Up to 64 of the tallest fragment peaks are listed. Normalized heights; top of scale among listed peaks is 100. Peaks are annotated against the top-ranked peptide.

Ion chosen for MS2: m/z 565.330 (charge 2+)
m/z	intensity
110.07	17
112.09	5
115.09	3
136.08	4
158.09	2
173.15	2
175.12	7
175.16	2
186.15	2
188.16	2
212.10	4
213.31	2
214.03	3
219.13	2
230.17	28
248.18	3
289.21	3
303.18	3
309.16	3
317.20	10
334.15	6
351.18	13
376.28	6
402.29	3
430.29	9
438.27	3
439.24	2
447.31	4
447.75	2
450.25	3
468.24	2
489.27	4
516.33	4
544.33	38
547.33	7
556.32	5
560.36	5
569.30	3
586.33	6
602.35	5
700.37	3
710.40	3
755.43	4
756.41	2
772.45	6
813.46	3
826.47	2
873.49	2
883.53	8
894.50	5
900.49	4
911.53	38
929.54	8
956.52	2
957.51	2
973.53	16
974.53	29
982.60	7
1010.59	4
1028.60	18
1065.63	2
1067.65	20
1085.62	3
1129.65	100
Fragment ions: 1129.65 (precursor) | 544.33 (b3) | 911.53 (b6) | 230.17 (intact tag) | 317.20 (b1) | 430.29 (b2) | 883.53 (a6) | 982.60 (a7) | 586.33 (y5) | 112.09 (imm(R-NH3)) | 894.50 (b6-NH3) | 556.32 (precursor-H2O²⁺) | 755.43 (b5) | 1010.59 (b7) | 516.33 (a3) | 700.37 (y6) | 813.46 (y7) | 402.29 (a2) | 289.21 (a1) | 569.30 (y5-NH3) | 219.13 (y2) | 447.75 (b6-NH3²⁺)
Best hit: [TMT6plex]-SLNPNRVT (prob. 99%)
Molecular formula: C45[13C]4H85N14[15N]O15
Matched intensity: 55%
Backbone bonds with an ion: 6 of 7
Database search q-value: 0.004
Organism: Homo sapiens
Observed mass: 1128.645 Da
Specificity: one end was not made by the enzyme

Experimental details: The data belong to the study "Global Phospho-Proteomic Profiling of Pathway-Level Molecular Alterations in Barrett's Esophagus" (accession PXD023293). Sample from Homo sapiens. For digestion, trypsin was used. Run on Q Exactive HF-X. Charge deconvolution was applied to those fragments whose charge was readable.